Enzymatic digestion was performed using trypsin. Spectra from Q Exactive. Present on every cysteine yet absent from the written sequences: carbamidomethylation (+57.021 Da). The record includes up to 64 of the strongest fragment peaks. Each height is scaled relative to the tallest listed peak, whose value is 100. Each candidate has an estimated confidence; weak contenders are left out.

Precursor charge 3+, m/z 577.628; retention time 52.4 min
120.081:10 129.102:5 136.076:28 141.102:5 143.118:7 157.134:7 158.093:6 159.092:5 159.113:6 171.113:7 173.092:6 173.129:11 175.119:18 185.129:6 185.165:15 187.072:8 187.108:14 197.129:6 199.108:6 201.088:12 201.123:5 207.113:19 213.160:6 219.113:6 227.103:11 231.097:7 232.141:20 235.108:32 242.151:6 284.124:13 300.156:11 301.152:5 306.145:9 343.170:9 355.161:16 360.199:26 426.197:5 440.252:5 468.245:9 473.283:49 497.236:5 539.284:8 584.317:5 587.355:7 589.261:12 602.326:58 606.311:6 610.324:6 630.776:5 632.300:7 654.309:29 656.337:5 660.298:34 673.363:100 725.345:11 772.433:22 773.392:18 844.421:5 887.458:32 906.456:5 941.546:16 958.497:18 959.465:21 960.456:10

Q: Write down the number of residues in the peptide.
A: 17 residues long.

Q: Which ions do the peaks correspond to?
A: [(136.076, "Y immonium"), (143.118, "int VA-CO"), (157.134, "int AL-CO"), (158.093, "y1-NH3"), (171.113, "int VA"), (173.092, "int AE-CO"), (175.119, "y1"), (185.129, "int AL"), (187.072, "int EG"), (199.108, "int PE-CO"), (201.088, "int AE"), (207.113, "a2"), (227.103, "int PE"), (232.141, "y2"), (235.108, "b2"), (242.151, "int LQ"), (284.124, "int PEG"), (300.156, "int LAD"), (306.145, "b3"), (343.170, "y3-NH3"), (355.161, "int APEG"), (360.199, "y3"), (468.245, "int PEGAL"), (473.283, "y4"), (539.284, "int PEGALA"), (584.317, "y5-H2O"), (589.261, "b6"), (602.326, "y5"), (632.300, "a7"), (656.337, "y6-NH3"), (660.298, "b7"), (673.363, "y6"), (772.433, "y7"), (844.421, "b9"), (887.458, "y8"), (958.497, "y9")]

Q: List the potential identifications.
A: YAAPEGALADVAELQGR
ID confidence: 99%
Other contenders: nothing close